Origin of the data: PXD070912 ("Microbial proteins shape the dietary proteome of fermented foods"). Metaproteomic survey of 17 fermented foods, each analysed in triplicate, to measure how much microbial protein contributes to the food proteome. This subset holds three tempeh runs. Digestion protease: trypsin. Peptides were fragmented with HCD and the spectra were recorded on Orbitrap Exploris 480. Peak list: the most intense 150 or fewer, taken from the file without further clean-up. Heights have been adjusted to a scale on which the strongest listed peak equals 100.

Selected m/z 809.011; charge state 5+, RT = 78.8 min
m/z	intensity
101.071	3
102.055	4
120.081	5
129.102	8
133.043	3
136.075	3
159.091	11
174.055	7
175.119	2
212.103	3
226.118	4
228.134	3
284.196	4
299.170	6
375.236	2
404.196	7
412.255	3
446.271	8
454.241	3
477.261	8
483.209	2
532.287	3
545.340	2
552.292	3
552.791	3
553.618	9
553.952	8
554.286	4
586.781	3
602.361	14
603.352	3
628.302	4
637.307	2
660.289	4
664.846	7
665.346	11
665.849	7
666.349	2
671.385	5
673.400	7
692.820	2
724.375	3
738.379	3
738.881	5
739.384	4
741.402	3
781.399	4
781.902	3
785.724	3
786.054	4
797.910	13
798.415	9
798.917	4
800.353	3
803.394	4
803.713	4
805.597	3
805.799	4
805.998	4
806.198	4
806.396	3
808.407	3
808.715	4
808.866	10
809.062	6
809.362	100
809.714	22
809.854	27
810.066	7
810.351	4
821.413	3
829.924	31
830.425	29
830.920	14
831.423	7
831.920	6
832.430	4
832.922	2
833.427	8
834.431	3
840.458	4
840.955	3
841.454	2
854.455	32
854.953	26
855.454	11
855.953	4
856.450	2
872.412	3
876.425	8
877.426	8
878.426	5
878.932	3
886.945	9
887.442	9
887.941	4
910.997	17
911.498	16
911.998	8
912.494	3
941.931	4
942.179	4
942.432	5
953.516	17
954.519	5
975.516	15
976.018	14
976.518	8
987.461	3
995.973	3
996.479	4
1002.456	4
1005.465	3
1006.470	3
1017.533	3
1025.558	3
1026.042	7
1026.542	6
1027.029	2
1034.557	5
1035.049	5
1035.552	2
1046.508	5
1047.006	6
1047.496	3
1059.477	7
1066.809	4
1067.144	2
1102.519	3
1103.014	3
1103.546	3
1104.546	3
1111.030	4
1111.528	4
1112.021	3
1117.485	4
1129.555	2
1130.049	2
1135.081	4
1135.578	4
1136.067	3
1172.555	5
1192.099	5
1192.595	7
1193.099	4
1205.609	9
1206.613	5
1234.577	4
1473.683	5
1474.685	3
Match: LNALKPDNRIESEGGLIETW(+31.99)NPNNKPFQC(+57.02)AGVALSR, probability 0.90
Chemical formula: C174H278N52O57S
Calculated monoisotopic mass: 4040.0174 Da
Residues whose order the peaks leave open: L1-N2, K5-G15, N24-K25, P26-Q28, L34-S35
Marked peaks: 101.07 immonium Q | 102.06 immonium E | 120.08 immonium F | 133.04 immonium C(cam) | 159.09 immonium W | 175.12 y1 | 212.10 internal NP | 228.13 b2 | 284.20 internal GLI | 299.17 b3 | 375.24 y3 | 412.26 b4 | 446.27 y4 | 454.24 internal PNNK | 545.34 y5 | 553.62 y15^3+ | 553.95 y15^3+ M+1 | 554.29 y15^3+ M+2 | 602.36 y6 | 673.40 y7 | 724.38 y13^2+ | 781.40 y14^2+ | 781.90 y14^2+ M+1 | 797.91 b15^2+ | 798.42 b15^2+ M+1 | 798.92 b15^2+ M+2 | 805.60 precursor-NH3^5+ | 805.80 precursor-NH3^5+ M+1 | 806.00 precursor-NH3^5+ M+2 | 806.20 precursor-NH3^5+ M+3 | 821.41 y15-NH3^2+ | 829.92 y15^2+ | 830.43 y15^2+ M+1 | 830.92 y15^2+ M+2 | 831.42 y15^2+ M+3 | 833.43 y8 | 834.43 y8 M+1 | 854.46 b16^2+ | 854.95 b16^2+ M+1 | 855.45 b16^2+ M+2 | 855.95 b16^2+ M+3 | 886.95 y16^2+ | 887.44 y16^2+ M+1 | 887.94 y16^2+ M+2 | 911.00 b17^2+ | 911.50 b17^2+ M+1 | 912.00 b17^2+ M+2 | 912.49 b17^2+ M+3 | 975.52 b18^2+ | 976.02 b18^2+ M+1 | 976.52 b18^2+ M+2 | 987.46 y17-NH3^2+ | 995.97 y17^2+ | 996.48 y17^2+ M+1 | 1017.53 b19-NH3^2+ | 1026.04 b19^2+ | 1026.54 b19^2+ M+1 | 1046.51 y18^2+ | 1047.01 y18^2+ M+1 | 1102.52 y19-NH3^2+ | 1103.01 y19-NH3^2+ M+1 | 1111.03 y19^2+ | 1111.53 y19^2+ M+1 | 1112.02 y19^2+ M+2 | 1135.08 b20^2+ | 1135.58 b20^2+ M+1 | 1192.10 b21^2+ | 1192.60 b21^2+ M+1 | 1193.10 b21^2+ M+2 | 1205.61 y11 | 1206.61 y11 M+1